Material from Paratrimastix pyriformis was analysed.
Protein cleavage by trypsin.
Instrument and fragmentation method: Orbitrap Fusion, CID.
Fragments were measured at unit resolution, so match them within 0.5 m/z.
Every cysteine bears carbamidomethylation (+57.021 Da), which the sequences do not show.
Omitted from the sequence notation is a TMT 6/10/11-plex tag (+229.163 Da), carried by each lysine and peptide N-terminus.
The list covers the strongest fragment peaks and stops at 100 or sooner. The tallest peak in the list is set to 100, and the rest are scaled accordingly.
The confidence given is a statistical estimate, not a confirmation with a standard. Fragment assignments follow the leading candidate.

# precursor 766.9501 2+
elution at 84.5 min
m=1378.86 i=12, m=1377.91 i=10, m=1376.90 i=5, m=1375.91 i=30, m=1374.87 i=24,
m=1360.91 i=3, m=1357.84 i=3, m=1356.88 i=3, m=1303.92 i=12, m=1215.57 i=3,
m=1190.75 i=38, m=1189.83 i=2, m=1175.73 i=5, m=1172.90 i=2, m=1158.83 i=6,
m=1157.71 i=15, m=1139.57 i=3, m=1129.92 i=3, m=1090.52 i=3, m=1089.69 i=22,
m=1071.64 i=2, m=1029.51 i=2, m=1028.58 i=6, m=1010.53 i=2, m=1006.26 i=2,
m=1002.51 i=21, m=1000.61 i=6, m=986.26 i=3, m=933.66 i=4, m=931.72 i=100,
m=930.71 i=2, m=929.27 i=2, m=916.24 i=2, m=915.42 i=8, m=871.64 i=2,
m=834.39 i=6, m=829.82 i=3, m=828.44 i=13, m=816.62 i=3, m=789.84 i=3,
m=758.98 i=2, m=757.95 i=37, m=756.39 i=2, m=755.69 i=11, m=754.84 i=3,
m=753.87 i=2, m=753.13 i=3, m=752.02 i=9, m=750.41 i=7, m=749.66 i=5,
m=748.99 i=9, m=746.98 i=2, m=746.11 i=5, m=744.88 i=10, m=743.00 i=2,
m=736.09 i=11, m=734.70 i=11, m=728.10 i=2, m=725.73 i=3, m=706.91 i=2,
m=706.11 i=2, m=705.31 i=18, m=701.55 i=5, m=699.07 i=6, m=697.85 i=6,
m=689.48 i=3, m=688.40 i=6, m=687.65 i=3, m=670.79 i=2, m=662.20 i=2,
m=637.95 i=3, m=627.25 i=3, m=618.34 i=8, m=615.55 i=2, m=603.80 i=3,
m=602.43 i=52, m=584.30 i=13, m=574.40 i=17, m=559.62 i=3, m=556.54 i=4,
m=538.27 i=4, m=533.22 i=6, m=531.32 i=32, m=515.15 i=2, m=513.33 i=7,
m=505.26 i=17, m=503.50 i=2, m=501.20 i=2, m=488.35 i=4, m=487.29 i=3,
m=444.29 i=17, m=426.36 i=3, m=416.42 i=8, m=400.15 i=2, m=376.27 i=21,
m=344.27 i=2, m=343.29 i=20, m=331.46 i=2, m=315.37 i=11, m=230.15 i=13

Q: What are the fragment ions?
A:
376.27  y1
505.26  y2
618.34  y3
705.31  y4
834.39  y5
931.72  y6
1002.51  y7
1089.69  y8
1190.75  y9
343.29  b1
444.29  b2
531.32  b3
602.43  b4
828.44  b6
915.42  b7
1028.58  b8
1157.71  b9
487.29  y2-H2O
488.35  y2-NH3
688.40  y4-NH3
1071.64  y8-H2O
426.36  b2-H2O
513.33  b3-H2O
584.30  b4-H2O
1010.53  b8-H2O
1139.57  b9-H2O
315.37  a1
416.42  a2
574.40  a4
757.95  precursor-H2O++
689.48  y4-NH3 iso1
706.11  y4 iso1
916.24  b7 iso1
1029.51  b8 iso1
1090.52  y8 iso1
1158.83  b9 iso1

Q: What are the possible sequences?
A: LTSAPESIEK, probability 0.99

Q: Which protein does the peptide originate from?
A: GTPase Rab7 (PAPYR_8165, A0ABQ8UBC3), residues 35 to 44.

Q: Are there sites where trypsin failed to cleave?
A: No.

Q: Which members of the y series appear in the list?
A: y1, y2, y3, y4, y5, y6, y7, y8 and y9.

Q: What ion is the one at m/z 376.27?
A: The identity of the m/z 376.27 peak is y1: the last residue (K), charge 1+.